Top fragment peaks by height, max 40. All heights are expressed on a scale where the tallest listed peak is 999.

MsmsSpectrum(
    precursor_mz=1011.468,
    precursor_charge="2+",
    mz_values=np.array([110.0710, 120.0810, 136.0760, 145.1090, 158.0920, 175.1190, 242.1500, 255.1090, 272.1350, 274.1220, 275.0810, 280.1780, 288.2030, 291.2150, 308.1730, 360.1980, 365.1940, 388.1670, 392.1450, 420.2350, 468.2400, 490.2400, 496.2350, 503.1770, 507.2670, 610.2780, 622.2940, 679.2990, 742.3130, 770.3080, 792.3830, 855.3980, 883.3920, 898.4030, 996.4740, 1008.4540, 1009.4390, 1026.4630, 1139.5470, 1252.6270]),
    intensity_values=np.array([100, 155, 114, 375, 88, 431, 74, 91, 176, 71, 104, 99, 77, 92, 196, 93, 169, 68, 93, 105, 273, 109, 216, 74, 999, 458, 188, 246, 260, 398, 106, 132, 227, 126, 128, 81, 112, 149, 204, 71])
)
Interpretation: (itraq4)-YGMNC(cam)LIQFEDFANR
Assignment confidence: secure
Modified residues: an iTRAQ 4-plex tag on the N-terminus and carbamidomethylation on C5; Formula: C86[13C]3H132N23[15N]O26S2; Explained intensity: 88%; Bonds covered: 12 of 14; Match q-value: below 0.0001
Fragment assignments:
120.0810,immonium F
136.0760,immonium Y
145.1090,cleaved tag
158.0920,y1-NH3
175.1190,y1
242.1500,IQ internal
272.1350,y2-NH3
274.1220,C(cam)L internal
275.0810,NC(cam) internal
280.1780,a1
308.1730,b1
360.1980,y3
365.1940,b2
388.1670,NC(cam)L internal
392.1450,FED internal
468.2400,a3
490.2400,y4-NH3
496.2350,b3
507.2670,y4
610.2780,b4
622.2940,y5
742.3130,a5
770.3080,b5
855.3980,a6
883.3920,b6
898.4030,y7
996.4740,b7
1008.4540,y8-H2O
1009.4390,y8-NH3
1026.4630,y8
1139.5470,y9
1252.6270,y10

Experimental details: The analysed material came from Mus musculus. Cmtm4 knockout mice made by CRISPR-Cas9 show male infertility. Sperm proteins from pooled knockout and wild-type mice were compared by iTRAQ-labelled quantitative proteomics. Conditions of this sample: material: sperm; itraq mix: Cmtm4 knockout and wild type. Enzyme: trypsin. MS/MS acquired on Q Exactive.